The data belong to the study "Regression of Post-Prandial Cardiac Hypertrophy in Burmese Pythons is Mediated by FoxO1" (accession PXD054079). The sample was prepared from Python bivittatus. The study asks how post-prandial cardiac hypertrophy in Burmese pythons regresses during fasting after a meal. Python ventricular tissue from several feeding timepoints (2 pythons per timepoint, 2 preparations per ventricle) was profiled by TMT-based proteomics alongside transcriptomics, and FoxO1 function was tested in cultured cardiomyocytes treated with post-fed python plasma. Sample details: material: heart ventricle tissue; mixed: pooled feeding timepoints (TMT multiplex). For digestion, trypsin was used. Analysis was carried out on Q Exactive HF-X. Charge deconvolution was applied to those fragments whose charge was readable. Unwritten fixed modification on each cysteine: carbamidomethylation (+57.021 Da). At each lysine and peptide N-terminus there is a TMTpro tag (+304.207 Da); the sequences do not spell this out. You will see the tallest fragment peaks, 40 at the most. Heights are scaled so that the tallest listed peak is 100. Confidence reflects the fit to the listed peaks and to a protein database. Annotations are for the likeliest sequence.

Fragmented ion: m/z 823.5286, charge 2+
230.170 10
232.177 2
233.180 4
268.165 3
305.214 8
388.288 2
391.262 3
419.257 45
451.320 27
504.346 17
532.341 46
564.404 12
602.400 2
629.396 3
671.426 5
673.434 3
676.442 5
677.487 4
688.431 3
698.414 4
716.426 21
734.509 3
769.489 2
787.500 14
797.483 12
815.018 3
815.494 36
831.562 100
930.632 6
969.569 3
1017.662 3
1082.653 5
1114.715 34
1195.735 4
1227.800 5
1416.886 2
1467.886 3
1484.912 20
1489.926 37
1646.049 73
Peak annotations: 831.562 y5, 1646.049 precursor, 532.341 b2, 419.257 b1, 815.494 b5, 1114.715 y8, 451.320 y1, 716.426 b4, 504.346 a2, 787.500 a5, 564.404 y2, 797.483 b5-H2O, 305.214 whole tag, 930.632 y6, 1082.653 b8, 1227.800 y9, 1195.735 b9, 698.414 b4-H2O, 677.487 y3, 815.018 precursor-NH3^2, 734.509 y4, 1017.662 y7, 629.396 b3, 391.262 a1, 969.569 b7, 268.165 internal-PGL, 688.431 a4
Candidates, best first: {"NLPSVPGLLK": "99%"}
Monoisotopic mass: 1645.0424 Da
Backbone bonds with an ion: 9 of 9
From protein: Amine oxidase (LOC103061946, A0A9F2WLM8)
Organism: Python bivittatus
Precursor neutral mass: 1645.043 Da